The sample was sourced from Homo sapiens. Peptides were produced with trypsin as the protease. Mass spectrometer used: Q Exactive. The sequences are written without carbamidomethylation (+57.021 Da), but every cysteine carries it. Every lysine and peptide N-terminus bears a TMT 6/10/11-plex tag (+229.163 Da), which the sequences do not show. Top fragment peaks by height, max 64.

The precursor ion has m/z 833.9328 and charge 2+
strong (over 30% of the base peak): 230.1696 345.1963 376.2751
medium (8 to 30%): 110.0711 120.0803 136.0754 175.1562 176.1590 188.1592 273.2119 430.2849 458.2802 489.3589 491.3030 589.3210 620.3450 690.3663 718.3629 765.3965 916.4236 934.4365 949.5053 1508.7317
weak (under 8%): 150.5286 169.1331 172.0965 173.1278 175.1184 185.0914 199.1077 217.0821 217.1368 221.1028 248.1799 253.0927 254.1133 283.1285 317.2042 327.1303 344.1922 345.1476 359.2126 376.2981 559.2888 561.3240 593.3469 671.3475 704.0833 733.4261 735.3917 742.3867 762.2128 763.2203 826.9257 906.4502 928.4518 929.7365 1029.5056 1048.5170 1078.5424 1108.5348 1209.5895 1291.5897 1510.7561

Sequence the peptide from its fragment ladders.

Precursor m/z 833.9328 at 2+ works out to 1665.851 Da neutral mass.

The y ladder begins at 19.018 (water plus a proton) and is read from the C-terminus:
y1 376.2751: +357.2573 = K(+229.16)
y2 491.3030: +115.0279 = D
y3 620.3450: +129.0420 = E
y4 733.4261: +113.0811 = L/I
y6 949.5053: +216.0792 = possibly D + T, or E + S (order not shown)
y7 1078.5424: +129.0371 = E
y8 1209.5895: +131.0471 = M
Delta mass, final y ion to intact peptide (MH+): 457.27 = possibly D + L/I, or E + V, or M + P, after taking off the terminal +229.16 (order not shown)

For the b series, read from the N-terminus and start from a proton (1.007):
b1 345.1963: +344.1890 = D with the terminal +229.16
b2 458.2802: +113.0839 = L/I
b3 589.3210: +131.0408 = M
b4 718.3629: +129.0419 = E
b6 934.4365: +216.0736 = possibly D + T, or E + S (order not shown)
b? 1291.5897: +357.1532 = a gap of unknown composition
Whole peptide (MH+, less water) minus the last b ion: 357.26 = K(+229.16)

From these steps alone: DLME{216.0736}LEDK. L is written for L/I.

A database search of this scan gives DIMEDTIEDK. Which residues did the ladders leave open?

216.0736 = DT (calculated 216.075)
Total: 1665.854 Da calculated, 1665.851 Da from the precursor.

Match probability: 0.99
Peaks accounted for:
217.0821 → internal DT
230.1696 → intact tag
317.2042 → a1
345.1963 → b1
376.2751 → y1
430.2849 → a2
458.2802 → b2
491.3030 → y2
561.3240 → a3
589.3210 → b3
620.3450 → y3
690.3663 → a4
718.3629 → b4
733.4261 → y4
916.4236 → b6-H2O
934.4365 → b6
949.5053 → y6
1029.5056 → b7-H2O
1078.5424 → y7
1209.5895 → y8
1291.5897 → b9